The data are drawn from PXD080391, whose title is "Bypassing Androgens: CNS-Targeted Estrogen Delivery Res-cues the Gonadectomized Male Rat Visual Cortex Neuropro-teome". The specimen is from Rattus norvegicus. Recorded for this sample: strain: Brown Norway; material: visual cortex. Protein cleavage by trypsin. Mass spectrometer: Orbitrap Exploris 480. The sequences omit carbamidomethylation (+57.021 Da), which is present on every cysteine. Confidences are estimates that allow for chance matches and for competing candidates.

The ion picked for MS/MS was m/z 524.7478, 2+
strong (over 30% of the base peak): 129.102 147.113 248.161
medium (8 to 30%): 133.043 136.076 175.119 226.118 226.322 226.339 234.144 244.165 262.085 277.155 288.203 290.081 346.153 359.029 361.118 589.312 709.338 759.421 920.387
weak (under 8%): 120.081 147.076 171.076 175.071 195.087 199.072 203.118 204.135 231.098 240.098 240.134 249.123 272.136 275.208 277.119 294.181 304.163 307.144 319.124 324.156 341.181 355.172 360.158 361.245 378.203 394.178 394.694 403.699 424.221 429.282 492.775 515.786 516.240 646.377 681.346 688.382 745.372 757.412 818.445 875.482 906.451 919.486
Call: CEAVCGKPK
How sure: very high
Modifications: only the fixed ones
Explained intensity: 37%
Backbone bonds with an ion: 6 of 8
From protein: Haptoglobin (Hp, P06866)
Protein's organism: Rattus norvegicus
Matched peaks: 147.113 y1, 244.165 y2, 429.282 y4, 589.312 y5, 688.382 y6, 759.421 y7, 290.081 b2, 361.118 b3, 129.102 y1-18, 133.043 a1, 262.085 a2, 516.240 precursor-17^2, 346.153 int. CGK